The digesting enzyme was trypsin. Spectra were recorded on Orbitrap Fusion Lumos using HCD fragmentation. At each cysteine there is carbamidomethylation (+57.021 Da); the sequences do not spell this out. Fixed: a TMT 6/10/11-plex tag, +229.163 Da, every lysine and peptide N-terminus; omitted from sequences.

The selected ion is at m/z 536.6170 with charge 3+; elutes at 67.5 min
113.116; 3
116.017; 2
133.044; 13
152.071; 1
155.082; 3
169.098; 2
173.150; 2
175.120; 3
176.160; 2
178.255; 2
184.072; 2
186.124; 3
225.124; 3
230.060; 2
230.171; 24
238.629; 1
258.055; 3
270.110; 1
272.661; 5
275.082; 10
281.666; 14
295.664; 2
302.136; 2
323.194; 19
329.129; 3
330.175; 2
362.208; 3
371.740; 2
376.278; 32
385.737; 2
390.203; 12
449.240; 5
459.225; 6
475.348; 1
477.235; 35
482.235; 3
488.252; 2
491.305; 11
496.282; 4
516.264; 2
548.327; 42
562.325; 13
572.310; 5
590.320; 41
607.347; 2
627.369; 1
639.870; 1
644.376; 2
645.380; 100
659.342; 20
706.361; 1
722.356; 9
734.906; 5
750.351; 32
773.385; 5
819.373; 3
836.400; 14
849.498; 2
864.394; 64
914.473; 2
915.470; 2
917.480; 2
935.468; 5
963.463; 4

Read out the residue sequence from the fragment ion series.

For precursor m/z 536.6170 and charge 3+: neutral mass 1606.829 Da.

y-ion ladder, read starting at the C-terminus, from H2O plus a proton (19.018):
y1 376.278: +357.260 = K(+229.16)
y2 491.305: +115.027 = D
y3 548.327: +57.022 = G
y4 645.380: +97.053 = P
Subtracting the last y ion from MH+: 962.46 = a gap that this step does not resolve

The b series goes from the N-terminus, and its starting value is a proton (1.007):
b1 390.203: +389.196 = C(+57.02) with the terminal +229.16
b2 477.235: +87.032 = S
b3 590.320: +113.085 = L/I
b4 750.351: +160.031 = C(+57.02)
b5 864.394: +114.043 = N
b6 963.463: +99.069 = V

Match = CSICNVPGDK, mass (calc.) = 1606.821 Da. Telling L from I takes more than these masses.

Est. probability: 99%
Ions assigned:
  133.044 imm(C(cam))
  155.082 PG internal
  230.171 cleaved tag
  270.110 PGD internal
  275.082 CN internal
  323.194 y4^2+
  362.208 a1
  376.278 y1
  390.203 b1
  449.240 a2
  459.225 b2-18
  477.235 b2
  491.305 y2
  548.327 y3
  562.325 a3
  572.310 b3-18
  590.320 b3
  627.369 y4-18
  645.380 y4
  722.356 a4
  750.351 b4
  836.400 a5
  864.394 b5
  935.468 a6
  963.463 b6